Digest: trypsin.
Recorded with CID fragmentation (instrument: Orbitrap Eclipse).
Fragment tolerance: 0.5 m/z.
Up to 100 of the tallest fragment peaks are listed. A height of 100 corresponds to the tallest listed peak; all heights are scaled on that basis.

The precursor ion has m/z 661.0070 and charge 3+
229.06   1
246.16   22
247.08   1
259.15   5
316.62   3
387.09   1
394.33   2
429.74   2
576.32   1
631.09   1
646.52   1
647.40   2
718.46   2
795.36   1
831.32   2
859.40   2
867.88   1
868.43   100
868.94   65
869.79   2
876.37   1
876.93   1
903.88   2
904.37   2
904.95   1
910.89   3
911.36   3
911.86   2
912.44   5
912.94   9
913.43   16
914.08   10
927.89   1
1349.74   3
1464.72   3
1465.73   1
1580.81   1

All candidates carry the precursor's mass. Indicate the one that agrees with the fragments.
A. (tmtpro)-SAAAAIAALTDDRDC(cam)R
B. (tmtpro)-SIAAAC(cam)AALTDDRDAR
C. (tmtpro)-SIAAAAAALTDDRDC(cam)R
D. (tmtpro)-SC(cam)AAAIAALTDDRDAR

Option B, (tmtpro)-SIAAAC(cam)AALTDDRDAR. Number of matched b and y ions: 2 for A, 11 for B, 5 for C and 8 for D.

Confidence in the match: 99%
Peak identities: {"b14++": 868.43, "y2+": 246.16, "y4++": 259.15, "b11+": 1349.74, "b12+": 1464.72, "y5++": 316.62, "b15++": 903.88, "b5+": 718.46, "b4+": 647.40, "b12+ iso1": 1465.73}